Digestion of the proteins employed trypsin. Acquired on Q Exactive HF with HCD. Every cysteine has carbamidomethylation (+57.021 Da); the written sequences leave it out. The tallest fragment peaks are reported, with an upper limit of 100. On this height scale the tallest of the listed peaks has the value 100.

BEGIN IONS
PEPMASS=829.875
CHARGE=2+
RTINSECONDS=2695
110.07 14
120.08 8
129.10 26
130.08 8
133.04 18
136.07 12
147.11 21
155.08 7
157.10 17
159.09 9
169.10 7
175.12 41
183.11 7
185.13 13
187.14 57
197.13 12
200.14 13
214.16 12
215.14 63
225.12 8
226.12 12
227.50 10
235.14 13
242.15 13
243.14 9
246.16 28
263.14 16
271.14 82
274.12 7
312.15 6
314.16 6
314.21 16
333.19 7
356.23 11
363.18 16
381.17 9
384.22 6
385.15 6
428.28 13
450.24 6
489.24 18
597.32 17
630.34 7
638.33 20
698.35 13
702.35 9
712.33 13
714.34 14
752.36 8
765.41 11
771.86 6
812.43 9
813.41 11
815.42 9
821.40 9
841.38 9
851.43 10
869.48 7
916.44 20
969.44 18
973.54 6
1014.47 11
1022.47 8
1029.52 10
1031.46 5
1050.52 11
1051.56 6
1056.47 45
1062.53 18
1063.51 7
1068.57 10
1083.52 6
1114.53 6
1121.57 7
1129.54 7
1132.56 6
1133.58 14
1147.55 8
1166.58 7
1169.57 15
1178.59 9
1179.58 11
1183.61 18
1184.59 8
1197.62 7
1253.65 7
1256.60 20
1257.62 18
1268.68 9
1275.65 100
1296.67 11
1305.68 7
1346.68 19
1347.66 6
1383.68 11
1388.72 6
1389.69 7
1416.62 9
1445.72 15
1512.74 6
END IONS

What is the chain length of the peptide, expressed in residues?
The peptide is 13 residues long.

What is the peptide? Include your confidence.
1) ELCSLSQEDFFQR, near certain

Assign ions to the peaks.
m/z 120.08: immonium F
m/z 133.04: immonium C(cam)
m/z 175.12: y1
m/z 215.14: a2
m/z 225.12: b2-18
m/z 243.14: b2
m/z 385.15: b3-18
m/z 450.24: y3
m/z 597.32: y4
m/z 712.33: y5
m/z 841.38: y6
m/z 969.44: y7
m/z 1056.47: y8
m/z 1169.57: y9
m/z 1256.60: y10
m/z 1416.62: y11

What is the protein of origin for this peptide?
GA-binding protein alpha chain (GABPA, Q0VC98), residues 221 to 233.

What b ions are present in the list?
b2.

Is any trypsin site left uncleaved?
Zero.